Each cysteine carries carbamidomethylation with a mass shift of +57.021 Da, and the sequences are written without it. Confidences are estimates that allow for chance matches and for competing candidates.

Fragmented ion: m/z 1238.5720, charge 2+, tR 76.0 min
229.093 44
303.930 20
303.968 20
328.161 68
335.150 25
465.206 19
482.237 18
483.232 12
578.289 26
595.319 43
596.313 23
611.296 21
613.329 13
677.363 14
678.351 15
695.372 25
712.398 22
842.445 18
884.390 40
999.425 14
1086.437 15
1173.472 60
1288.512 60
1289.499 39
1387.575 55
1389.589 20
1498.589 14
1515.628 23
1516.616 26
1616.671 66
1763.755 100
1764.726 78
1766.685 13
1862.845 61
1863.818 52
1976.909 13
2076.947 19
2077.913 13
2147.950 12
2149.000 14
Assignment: NNVATLVFTQVDSSDSGEYICR via the M+1 peak
Probability correct: 0.90
Mods: only the fixed ones
Molecular formula: C104H163N29O39S
Protein: Titin (Ttn, A2ASS6)
Protein positions: 8901-8922
Organism: Mus musculus
Measured neutral mass: 2475.129 Da (M+1 peak)
Order taken from the database: T5-L6, S16-E18, Y19-I20, C21-R22
Peak identities:
229.09	b2
328.16	b3
335.15	y2
482.24	b5-H2O
595.32	b6-H2O
596.31	b6-NH3
611.30	y4
613.33	b6
695.37	b7-NH3
712.40	b7
842.45	b8-NH3
884.39	y7
999.43	y8
1086.44	y9
1173.47	y10
1288.51	y11
1387.58	y12
1498.59	y13-NH3
1515.63	y13
1616.67	y14
1763.76	y15
1862.85	y16
2076.95	y18
2147.95	y19

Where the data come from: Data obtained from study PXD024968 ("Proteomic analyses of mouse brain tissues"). Organism(s): Mus musculus. The sample was digested using trypsin. Instrument: Q Exactive HF, HCD.